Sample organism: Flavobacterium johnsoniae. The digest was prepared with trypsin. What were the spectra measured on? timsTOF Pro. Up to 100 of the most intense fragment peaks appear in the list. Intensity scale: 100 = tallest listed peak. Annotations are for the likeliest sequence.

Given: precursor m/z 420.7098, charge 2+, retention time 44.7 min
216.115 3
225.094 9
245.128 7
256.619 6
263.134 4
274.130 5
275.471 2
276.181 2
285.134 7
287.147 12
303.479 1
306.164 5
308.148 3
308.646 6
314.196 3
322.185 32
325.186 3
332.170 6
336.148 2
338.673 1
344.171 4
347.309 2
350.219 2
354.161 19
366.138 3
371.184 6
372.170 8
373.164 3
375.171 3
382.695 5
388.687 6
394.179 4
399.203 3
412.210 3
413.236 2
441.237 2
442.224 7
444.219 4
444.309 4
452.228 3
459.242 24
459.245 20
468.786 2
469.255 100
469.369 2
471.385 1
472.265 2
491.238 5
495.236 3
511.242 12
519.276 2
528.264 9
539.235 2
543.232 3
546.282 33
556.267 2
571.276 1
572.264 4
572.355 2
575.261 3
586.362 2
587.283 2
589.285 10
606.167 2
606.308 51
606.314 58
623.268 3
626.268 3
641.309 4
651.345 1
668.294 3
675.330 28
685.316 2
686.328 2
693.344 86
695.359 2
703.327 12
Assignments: none made
Sequence: no reliable match
Neutral mass: 839.405 Da